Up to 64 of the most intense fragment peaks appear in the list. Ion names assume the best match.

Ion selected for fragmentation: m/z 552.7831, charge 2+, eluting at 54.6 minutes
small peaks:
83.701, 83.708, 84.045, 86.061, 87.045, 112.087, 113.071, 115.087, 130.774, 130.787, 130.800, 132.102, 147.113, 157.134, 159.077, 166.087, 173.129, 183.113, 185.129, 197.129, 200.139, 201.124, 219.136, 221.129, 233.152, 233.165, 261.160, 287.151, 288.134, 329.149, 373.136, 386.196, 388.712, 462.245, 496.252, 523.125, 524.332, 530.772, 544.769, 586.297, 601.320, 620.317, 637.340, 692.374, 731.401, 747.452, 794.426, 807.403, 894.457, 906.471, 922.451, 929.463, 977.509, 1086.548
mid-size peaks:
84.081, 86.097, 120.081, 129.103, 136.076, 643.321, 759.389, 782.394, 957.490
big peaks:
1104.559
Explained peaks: 112.087 is imm R-NH3 | 120.081 is imm F | 136.076 is imm Y | 159.077 is b2 | 166.087 is y1 | 288.134 is b3-H2O | 329.149 is y2 | 388.712 is b7^2 | 462.245 is b4 | 586.297 is y4 | 620.317 is b6 | 643.321 is y5 | 759.389 is b7-NH3 | 782.394 is y6-NH3 | 922.451 is b8-NH3 | 929.463 is y7-NH3 | 1104.559 is prec
Interpretation: GTFRGTRYF
Reliability: secure
Elemental formula: C51H73N15O13
Backbone bonds with an ion: 6 of 8
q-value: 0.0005
Protein: Ubiquitin carboxyl-terminal hydrolase CYLD (CYLD, Q9NQC7)
Location: 516-524
Species: Homo sapiens

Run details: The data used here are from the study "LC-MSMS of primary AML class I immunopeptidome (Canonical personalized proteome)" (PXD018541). Sample origin: Homo sapiens. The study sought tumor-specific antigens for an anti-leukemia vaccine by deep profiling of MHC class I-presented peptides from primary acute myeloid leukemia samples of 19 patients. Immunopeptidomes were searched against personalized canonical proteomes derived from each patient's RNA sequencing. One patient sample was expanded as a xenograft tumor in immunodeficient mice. Experimental condition: material: leukemic blasts; clinical group: acute myeloid leukemia; extract: MHC class I peptides. Digestion enzyme: none used. What were the spectra measured on? Q Exactive HF.